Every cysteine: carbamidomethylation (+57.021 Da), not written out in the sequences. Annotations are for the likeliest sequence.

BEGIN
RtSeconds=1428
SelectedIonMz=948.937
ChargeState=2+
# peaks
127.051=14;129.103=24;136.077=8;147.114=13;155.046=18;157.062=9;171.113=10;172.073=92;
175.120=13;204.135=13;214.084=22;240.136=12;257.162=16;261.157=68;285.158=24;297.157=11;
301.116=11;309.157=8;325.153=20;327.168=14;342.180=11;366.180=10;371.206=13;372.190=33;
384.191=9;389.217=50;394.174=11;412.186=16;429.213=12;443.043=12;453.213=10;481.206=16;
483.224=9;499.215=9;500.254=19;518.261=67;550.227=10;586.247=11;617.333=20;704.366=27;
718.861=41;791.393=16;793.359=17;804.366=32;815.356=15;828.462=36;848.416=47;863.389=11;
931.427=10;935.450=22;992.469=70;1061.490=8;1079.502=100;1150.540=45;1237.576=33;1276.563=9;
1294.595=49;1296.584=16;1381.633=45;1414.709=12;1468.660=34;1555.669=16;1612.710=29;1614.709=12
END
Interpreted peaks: y1 +K at 147.11 | y2 +G at 204.14 | y3 +G at 261.16 | y4 +Q at 389.22 | y5 +E at 518.26 | y6 +V at 617.33 | y7 +S at 704.37 | y8 +S at 791.39 | y9 +G at 848.42 | y10 +S at 935.45 | y11 +G at 992.47 | y12 +S at 1079.50 | y13 +A at 1150.54 | y14 +S at 1237.58 | y15 +G at 1294.60 | y16 +S at 1381.63 | y17 +S at 1468.66 | y19 +GS at 1612.71 | b2 +GN at 172.07 | b3 +I at 285.16 | b4 +G at 342.18 | b5 +S at 429.21 | y1-H2O at 129.10 | y4-H2O at 371.21 | y4-NH3 at 372.19 | y5-H2O at 500.25 | y12-H2O at 1061.49 | b2-NH3 at 155.05 | b4-NH3 at 325.15 | b5-NH3 at 412.19 | b6-NH3 at 499.22 | b7-NH3 at 586.25 | a3 at 257.16 | int IG at 171.11
Putative peptide: GNIGSSSGSASGSGSSVEQGGK - high
Chemical formula: C72H121N25O35
Calculated mass: 1895.8457 Da
Matched intensity: 71%
Observed mass: 1895.859 Da
Order not shown by the fragments: G1-N2

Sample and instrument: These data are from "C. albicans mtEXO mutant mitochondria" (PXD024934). organism=Candida albicans. The proteins underwent trypsin digestion. The fragmentation method was HCD, and the measurements were made on LTQ Orbitrap Elite.